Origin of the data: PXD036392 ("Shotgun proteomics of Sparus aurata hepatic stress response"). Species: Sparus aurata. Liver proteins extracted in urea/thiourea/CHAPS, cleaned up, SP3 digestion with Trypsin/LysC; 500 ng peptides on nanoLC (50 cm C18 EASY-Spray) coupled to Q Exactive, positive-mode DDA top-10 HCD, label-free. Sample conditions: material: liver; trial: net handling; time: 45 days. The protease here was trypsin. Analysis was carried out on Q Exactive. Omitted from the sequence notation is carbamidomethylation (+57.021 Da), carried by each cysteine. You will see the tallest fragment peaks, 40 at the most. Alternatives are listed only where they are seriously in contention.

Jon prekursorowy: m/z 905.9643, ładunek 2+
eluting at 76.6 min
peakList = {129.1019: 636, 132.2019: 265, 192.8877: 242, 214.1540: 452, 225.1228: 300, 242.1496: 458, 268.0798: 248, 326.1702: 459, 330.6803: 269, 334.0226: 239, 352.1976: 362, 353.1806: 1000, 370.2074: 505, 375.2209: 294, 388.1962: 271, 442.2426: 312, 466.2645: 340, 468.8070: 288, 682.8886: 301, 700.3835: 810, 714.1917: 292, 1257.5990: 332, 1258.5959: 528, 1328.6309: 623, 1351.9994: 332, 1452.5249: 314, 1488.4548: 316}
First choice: QLQLAAENQDPEVLKD - very likely
Modified residues: none | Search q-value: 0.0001 | From protein: Cytochrome c oxidase assembly factor COX14 (COX14, A0A2D1CMA7) | Residues: 43-58 | Taxon: Sparus aurata
Identified fragments: a2 214.1540, b2-NH3 225.1228, b2 242.1496, int(PEV) 326.1702, b3-H2O 352.1976, b3-NH3 353.1806, b3 370.2074, y3 375.2209, b4-NH3 466.2645, y6 700.3835, y11 1257.5990, y12 1328.6309